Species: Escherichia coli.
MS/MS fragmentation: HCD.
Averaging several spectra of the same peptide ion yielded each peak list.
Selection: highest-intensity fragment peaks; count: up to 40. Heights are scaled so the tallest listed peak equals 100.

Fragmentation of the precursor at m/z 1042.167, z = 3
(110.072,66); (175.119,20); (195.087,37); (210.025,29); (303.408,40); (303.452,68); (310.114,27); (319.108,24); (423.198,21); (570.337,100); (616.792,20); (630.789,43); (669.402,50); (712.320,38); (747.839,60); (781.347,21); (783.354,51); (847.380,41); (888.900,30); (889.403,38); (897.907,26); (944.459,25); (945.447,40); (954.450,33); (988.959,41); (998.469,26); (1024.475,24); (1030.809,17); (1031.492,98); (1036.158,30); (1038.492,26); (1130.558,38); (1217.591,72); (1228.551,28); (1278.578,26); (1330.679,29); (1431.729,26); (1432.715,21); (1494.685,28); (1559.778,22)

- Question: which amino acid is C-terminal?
  R (arginine).

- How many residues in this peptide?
  Residue count: 29.

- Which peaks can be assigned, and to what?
  175.119 is y1 +R, 570.337 is y5, 669.402 is y6 +V, 944.459 is y8 +C[Carbamidomethyl]D, 1031.492 is y9 +S, 1130.558 is y10 +V, 1217.591 is y11 +S, 1330.679 is y12 +L, 1431.729 is y13 +T, 1559.778 is y14 +Q, 195.087 is b2 +HG, 310.114 is b3 +D, 423.198 is b4 +L, 630.789 is b12++, 712.320 is b13++ +Y, 1494.685 is b14 +A, 747.839 is b14++, 783.354 is b15++ +A, 847.380 is b16++ +Q, 897.907 is b17++ +T, 954.450 is b18++ +L, 1228.551 is b23++, 888.900 is b17-H2O++, 889.403 is b17-NH3++, 945.447 is b18-H2O++, 988.959 is b19-H2O++, 1038.492 is b20-H2O++, 1036.158 is parent-H2O+++, 110.072 is Imm-H, 1432.715 is y13 isotope

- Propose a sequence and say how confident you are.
  HGDLSINSANNHYAAQTLSVSC[Carbamidomethyl]DVPANIR
Confidence: 99%